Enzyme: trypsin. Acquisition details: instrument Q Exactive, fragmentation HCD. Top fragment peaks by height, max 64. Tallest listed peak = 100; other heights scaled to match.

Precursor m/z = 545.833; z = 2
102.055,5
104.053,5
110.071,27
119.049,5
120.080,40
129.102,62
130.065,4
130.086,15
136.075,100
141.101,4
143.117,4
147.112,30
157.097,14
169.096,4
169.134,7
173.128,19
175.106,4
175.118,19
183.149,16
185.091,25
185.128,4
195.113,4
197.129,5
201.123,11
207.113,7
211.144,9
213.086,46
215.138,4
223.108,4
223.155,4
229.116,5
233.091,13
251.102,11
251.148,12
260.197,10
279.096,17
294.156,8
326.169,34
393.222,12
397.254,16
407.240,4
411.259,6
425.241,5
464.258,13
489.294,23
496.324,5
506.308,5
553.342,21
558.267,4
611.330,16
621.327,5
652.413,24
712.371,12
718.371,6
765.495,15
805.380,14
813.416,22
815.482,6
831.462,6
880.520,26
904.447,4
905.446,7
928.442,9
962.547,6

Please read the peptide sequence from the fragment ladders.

The precursor appears at m/z 545.833 with charge 2+; its neutral mass is 1089.651 Da.

y ladder, starting at 19.018 for water plus a proton, read from the C-terminus:
y1 147.112: +128.094 = K
y2 260.197: +113.085 = L/I
y3 397.254: +137.057 = H
y4 496.324: +99.070 = V
y5 553.342: +57.018 = G
y6 652.413: +99.071 = V
y7 765.495: +113.082 = L/I
y8 880.520: +115.025 = D
The whole peptide (MH+) lies 210.14 above the last y ion, matching a gap that may be L/I + P (this step gives no order)

The b ions, taken from the N-terminus, build up from a proton (1.007):
b2 211.144: +210.137 = a gap that may be L/I + P (this step gives no order)
b3 326.169: +115.025 = D
b 831.462: +505.293 = an unassigned stretch
MH+ - H2O - last b ion: 241.19 = a gap that may be K + L/I (this step gives no order)

These singly charged ions give only part of the sequence: [210.137 Da]DLVGVHLK. L stands for leucine or isoleucine, which have the same mass.

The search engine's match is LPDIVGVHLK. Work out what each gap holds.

210.137 = LP (calculated 210.137)
The whole peptide comes to 1089.655 Da, against 1089.651 measured.

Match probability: 99%
What each peak is:
mz,ion
110.07,imm. H
129.10,y(1)-H2O
130.09,y(1)-NH3
147.11,y(1)
183.15,a(2)
211.14,b(2)
260.20,y(2)
294.16,internal-GVH
326.17,b(3)
393.22,internal-VGVH
397.25,y(3)
407.24,b(8)-H2O²⁺
425.24,internal-PDIV
489.29,y(9)²⁺
496.32,y(4)
553.34,y(5)
652.41,y(6)
765.50,y(7)
831.46,b(8)
880.52,y(8)